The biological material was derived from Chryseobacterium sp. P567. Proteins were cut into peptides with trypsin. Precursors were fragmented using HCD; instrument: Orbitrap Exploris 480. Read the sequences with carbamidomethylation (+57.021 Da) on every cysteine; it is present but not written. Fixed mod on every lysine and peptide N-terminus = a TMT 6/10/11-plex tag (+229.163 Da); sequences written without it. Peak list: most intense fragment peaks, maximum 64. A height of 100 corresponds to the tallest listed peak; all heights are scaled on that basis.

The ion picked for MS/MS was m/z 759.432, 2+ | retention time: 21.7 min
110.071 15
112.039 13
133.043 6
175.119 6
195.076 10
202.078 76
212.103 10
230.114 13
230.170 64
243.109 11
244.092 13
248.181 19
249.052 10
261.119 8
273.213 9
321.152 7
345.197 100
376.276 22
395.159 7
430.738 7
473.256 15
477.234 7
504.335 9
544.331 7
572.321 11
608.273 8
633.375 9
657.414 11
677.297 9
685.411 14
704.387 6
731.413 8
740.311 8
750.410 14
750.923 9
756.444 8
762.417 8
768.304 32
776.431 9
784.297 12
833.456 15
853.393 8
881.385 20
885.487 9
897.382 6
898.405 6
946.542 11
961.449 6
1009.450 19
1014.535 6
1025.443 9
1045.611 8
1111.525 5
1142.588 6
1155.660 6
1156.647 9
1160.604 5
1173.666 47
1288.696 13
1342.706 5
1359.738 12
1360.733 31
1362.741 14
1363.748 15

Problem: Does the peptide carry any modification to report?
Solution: Yes, specifically deamidation on N1.

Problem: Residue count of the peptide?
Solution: Length: 9 residues.

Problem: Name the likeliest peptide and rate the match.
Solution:
* N[Deamidated]QVLAEEQK - very strong

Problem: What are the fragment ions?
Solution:
ion	m/z
whole tag	230.170
b1	345.197
y1	376.276
b2	473.256
y2	504.335
a3	544.331
b3	572.321
y3	633.375
a4	657.414
b4	685.411
precursor-NH3++	750.923
b5	756.444
y4	762.417
y5	833.456
b6	885.487
y6	946.542
b7	1014.535
y7	1045.611
b8	1142.588
y8-H2O	1155.660
y8-NH3	1156.647
y8	1173.666

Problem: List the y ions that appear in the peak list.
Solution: y1, y2, y3, y4, y5, y6, y7 and y8.

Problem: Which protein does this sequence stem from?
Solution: Uncharacterized protein (EG352_22610, A0A1Z3VY30, Chryseobacterium indologenes), residues 51 to 59; number of other genes with the same peptide: 5.

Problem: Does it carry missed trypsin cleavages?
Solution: None present.

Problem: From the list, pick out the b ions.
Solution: b1, b2, b3, b4, b5, b6, b7 and b8.